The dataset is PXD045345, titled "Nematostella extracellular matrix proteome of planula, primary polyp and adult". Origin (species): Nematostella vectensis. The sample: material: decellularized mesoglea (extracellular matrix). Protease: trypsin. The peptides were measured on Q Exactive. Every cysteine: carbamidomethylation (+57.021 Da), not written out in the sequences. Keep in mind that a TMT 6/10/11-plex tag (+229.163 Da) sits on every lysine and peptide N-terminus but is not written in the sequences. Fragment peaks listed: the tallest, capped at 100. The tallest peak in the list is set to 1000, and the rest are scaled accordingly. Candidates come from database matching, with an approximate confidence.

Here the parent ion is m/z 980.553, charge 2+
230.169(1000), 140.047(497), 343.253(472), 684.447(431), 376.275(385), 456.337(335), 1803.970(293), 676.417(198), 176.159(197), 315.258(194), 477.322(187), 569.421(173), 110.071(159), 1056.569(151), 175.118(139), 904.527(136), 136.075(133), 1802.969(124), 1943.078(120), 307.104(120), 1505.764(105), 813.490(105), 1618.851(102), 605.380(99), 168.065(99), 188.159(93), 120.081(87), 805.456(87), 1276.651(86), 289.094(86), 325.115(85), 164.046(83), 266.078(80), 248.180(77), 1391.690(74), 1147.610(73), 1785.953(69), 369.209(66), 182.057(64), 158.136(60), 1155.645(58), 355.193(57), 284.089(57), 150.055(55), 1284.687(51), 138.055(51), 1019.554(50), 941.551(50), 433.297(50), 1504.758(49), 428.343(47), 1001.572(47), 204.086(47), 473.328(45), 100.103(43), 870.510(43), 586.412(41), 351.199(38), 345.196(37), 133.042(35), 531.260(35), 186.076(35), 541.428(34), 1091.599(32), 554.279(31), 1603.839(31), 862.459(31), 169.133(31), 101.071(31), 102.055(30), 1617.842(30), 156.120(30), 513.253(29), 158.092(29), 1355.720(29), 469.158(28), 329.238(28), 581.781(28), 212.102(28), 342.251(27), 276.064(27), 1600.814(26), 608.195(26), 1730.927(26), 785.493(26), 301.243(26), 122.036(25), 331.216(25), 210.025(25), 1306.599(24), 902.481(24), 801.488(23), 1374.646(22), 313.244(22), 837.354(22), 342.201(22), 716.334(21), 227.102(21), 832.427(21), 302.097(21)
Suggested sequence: LLLDEGADVEAQTK
Certainty: 99%
Modifications: only the fixed ones | Theoretical neutral mass: 1959.0930 Da | Share of listed intensity explained: 53% | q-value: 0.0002 | Neutral mass: 1959.091 Da | Order taken from the database: none
Ions assigned: 230.17 = cleaved tag, 343.25 = b1, 684.45 = b4, 376.28 = y1, 456.34 = b2, 676.42 = y4, 315.26 = a1, 477.32 = y2, 569.42 = b3, 1056.57 = b8, 904.53 = y6, 813.49 = b5, 605.38 = y3, 805.46 = y5, 1276.65 = y10, 1391.69 = y11, 1147.61 = y9, 1155.65 = b9, 284.09 = DEG-H2O internal, 1284.69 = b10, 1019.55 = y7, 941.55 = b7, 1504.76 = y12, 428.34 = a2, 870.51 = b6, 541.43 = a3, 101.07 = Q immonium, 102.06 = E immonium, 1617.84 = y13, 1355.72 = b11, 1600.81 = y13-NH3, 785.49 = a5, 1374.65 = y11-NH3, 342.20 = LLD internal, 302.10 = DEG internal